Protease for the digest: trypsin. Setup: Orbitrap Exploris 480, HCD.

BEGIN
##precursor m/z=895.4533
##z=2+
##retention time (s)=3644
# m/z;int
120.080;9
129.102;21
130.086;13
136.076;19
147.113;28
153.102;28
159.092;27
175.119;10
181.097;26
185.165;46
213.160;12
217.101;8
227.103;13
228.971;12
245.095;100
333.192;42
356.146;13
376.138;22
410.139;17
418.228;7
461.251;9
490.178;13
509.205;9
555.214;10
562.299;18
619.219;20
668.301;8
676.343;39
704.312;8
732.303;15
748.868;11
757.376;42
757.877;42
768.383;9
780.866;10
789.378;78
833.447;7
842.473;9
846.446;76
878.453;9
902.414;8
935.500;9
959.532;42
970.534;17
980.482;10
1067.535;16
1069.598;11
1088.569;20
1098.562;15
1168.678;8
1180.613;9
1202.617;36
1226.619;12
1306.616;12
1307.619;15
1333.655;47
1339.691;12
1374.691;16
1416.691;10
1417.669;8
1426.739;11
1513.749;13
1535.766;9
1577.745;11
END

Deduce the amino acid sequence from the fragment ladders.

The uncharged mass of the precursor at m/z 895.4533 (2+) is 1788.892 Da.

Start at 19.018 (water plus a proton) and follow the y series from the C-terminus:
y1 147.113: +128.095 = K
y2 333.192: +186.079 = W
y3 461.251: +128.059 = Q
y4 562.299: +101.048 = T
y5 676.343: +114.044 = N
y7 846.446: +170.103 = a gap that may be A + V, or G + L/I (this step gives no order)
y8 959.532: +113.086 = L/I
y9 1088.569: +129.037 = E
y10 1202.617: +114.048 = N
y11 1333.655: +131.038 = M
y13 1577.745: +244.090 = a gap that may be M(+15.99) + P (this step gives no order)
Gap from the last y ion to MH+: 212.15 = a gap that may be L/I + V (this step gives no order)

Putting the steps together: [212.15 Da][244.090 Da]MNEL[170.103 Da]NTQWK. This is not a full sequence. L stands for leucine or isoleucine, which have the same mass.

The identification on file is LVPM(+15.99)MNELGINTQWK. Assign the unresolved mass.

LV accounts for the 212.15 gap (calc. 212.152).
PM(+15.99) accounts for the 244.090 gap (calc. 244.088).
GI accounts for the 170.103 gap (calc. 170.106).
Total: 1788.890 Da calculated, 1788.892 Da from the precursor.

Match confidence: 95%
Marked peaks:
129.10,y1-H2O
130.09,y1-NH3
147.11,y1
159.09,immonium W
185.17,a2
213.16,b2
217.10,int. PM(+15.99)-CO
245.10,int. PM(+15.99)
333.19,y2
376.14,int. PM(+15.99)M
461.25,y3
490.18,int. PM(+15.99)MN
562.30,y4
619.22,int. PM(+15.99)MNE
676.34,y5
732.30,int. PM(+15.99)MNEL
757.38,y13-CH4SO^2
757.88,y13-CH4SO^2+i
780.87,y13-NH3^2
789.38,y13^2
846.45,y7
959.53,y8
1088.57,y9
1202.62,y10
1333.66,y11
1416.69,y12-CH4SO
1513.75,y13-CH4SO
1577.75,y13